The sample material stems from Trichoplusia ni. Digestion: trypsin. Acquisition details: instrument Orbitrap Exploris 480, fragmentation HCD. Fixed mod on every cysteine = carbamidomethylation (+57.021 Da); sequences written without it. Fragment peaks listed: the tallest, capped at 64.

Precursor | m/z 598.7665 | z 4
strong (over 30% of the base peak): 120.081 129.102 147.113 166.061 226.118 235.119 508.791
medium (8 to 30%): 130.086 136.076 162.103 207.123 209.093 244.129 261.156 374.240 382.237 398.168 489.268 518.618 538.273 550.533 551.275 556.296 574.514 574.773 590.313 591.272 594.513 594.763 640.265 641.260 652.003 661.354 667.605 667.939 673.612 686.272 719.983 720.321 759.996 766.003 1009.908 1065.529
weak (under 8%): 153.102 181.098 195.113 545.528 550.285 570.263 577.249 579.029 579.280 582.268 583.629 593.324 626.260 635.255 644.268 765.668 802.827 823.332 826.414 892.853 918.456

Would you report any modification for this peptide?
Nope.

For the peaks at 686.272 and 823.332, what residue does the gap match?
Taking the difference yields 137.060, in agreement with histidine (H), residue mass 137.059.

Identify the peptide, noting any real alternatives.
PHYCQHCESKFEQATDLNK (99%)

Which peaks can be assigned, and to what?
120.081: F immonium
129.102: y1-H2O
130.086: y1-NH3
136.076: Y immonium
147.113: y1
207.123: a2
235.119: b2
244.129: y2-NH3
261.156: y2
374.240: y3
489.268: y4
590.313: y5
594.513: precursor-NH3^4+
594.763: precursor-NH3^4+ isotope
661.354: y6
673.612: b16^3+
686.272: b5
719.983: y17^3+
720.321: y17^3+ isotope
765.668: y18^3+
823.332: b6
918.456: y8
1009.908: b16^2+
1065.529: y9

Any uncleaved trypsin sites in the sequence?
Number missed: 1, directly after K10.

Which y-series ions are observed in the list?
y1, y2, y3, y4, y5, y6, y8, y9, y17 and y18.

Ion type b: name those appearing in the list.
b2, b5, b6 and b16.

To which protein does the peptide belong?
Zinc finger protein Xfin-like (LOC113504581, A0A7E5WRG6), residues 808 to 826.